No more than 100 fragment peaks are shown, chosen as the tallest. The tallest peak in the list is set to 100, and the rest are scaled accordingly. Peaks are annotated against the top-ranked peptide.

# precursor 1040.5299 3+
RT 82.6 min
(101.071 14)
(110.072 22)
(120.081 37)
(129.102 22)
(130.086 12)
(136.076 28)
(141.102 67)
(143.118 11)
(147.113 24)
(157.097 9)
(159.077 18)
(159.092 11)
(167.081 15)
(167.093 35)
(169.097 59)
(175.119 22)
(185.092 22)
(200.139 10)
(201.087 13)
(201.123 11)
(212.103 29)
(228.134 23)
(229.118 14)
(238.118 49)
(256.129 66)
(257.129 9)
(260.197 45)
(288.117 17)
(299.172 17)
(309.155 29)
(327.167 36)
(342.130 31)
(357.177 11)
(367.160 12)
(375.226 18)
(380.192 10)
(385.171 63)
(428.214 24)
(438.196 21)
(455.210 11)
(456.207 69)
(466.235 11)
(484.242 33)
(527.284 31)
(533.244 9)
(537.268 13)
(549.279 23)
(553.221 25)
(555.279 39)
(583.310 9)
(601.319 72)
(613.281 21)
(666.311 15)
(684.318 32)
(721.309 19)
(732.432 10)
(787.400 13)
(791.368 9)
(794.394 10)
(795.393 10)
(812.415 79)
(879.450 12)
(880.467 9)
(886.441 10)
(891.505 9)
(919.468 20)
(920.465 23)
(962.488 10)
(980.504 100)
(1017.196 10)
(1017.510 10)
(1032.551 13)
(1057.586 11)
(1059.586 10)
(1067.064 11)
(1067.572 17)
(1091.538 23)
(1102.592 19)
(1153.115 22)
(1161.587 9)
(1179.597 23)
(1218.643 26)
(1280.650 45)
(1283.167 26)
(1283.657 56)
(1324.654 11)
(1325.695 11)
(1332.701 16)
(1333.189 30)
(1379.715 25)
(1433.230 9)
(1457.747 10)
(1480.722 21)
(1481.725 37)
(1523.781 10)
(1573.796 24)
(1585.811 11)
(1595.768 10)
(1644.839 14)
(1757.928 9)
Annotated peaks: Q immonium (101.071), H immonium (110.072), y1-H2O (129.102), y1-NH3 (130.086), Y immonium (136.076), a2 (141.102), y1 (147.113), internal-PS-CO (157.097), internal-SA (159.077), internal-PS-H2O (167.081), b2 (169.097), internal-PS (185.092), internal-AE (201.087), internal-VT (201.123), internal-PN (212.103), a3 (228.134), internal-EV (229.118), b3-H2O (238.118), b3 (256.129), y2 (260.197), internal-SAE (288.117), a4 (299.172), b4-H2O (309.155), b4 (327.167), internal-PED (342.130), y3 (375.226), internal-PAPN (380.192), internal-PSAE (385.171), a5 (428.214), b5-H2O (438.196), internal-PEDL (455.210), b5 (456.207), internal-PSAEV (484.242), a6 (527.284), b6-H2O (537.268), b6 (555.279), y5-H2O (583.310), y5 (601.319), internal-PSAEVE (613.281), b7-H2O (666.311), b7 (684.318), y14^2 (787.400), y7-H2O (794.394), y7-NH3 (795.393), y7 (812.415), y16^2 (879.450), b17^2 (920.465), y9-H2O (962.488), y9 (980.504), y19^2 (1067.064), y19^2 13C (1067.572), y10-NH3 (1091.538), y20^2 (1102.592), y21^2 (1153.115), y11-H2O (1161.587), y11 (1179.597), y22^2 (1218.643), y12 (1280.650), y23^2 (1283.167), y24^2 (1332.701), y13 (1379.715), b14-H2O (1457.747), y14 (1573.796), y15 (1644.839), y16 (1757.928)
Candidate: APSAEVEMTAYVILAH(cam)VTAQPAPNPEDLK
Estimated confidence: 0.90
Chemical formula: C138H219N35O45S; Explained intensity: 75%; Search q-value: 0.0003; Protein: Alpha-2-macroglobulin (A2M, Q7SIH1); Organism: Bos taurus; Neutral mass: 3118.568 Da; Stretches of unproven order: A1-P2, Y11-I13, A19-Q20, P21-A22, P23-N24, P25-E26

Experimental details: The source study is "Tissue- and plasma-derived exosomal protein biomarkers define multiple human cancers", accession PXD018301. Species in the dataset: Homo sapiens and Mus musculus. Experimental condition: strain: 4T1 (breast cancer cell line); material: exosomes from cell culture supernatant; extract: sequential ultracentrifugation, tryptic digest. The enzyme used for digestion was trypsin. MS2 fragmentation method: HCD.